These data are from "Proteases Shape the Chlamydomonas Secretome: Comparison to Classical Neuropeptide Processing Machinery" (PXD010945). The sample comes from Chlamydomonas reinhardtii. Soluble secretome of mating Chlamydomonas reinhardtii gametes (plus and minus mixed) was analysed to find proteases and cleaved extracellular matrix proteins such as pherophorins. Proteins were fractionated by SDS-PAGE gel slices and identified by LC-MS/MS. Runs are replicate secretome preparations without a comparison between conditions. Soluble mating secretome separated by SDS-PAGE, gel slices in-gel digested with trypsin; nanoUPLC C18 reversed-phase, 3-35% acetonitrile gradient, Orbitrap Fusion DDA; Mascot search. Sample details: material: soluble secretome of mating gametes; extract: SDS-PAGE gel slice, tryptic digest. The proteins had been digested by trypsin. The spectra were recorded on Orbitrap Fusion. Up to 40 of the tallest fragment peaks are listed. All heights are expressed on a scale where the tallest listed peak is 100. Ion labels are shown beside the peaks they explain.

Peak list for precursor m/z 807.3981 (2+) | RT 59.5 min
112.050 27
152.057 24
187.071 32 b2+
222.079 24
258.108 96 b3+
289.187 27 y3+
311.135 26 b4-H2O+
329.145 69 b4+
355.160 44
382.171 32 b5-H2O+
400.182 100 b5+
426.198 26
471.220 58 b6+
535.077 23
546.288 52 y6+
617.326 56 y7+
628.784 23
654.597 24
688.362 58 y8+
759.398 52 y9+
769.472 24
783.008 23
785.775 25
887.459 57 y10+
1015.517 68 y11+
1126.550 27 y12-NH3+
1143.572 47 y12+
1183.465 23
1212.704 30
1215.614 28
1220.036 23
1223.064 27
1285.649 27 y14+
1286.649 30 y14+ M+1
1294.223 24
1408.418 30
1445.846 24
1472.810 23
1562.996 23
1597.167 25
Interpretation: DAAAAAQQQAAAAADAAK (99%)
Formula: C65H108N22O26; Error: +0.7 ppm; Bond coverage: 12 of 17; Species: Chlamydomonas reinhardtii; Order not fixed by the main ion series: D1-A2, A13-D15, A16-K18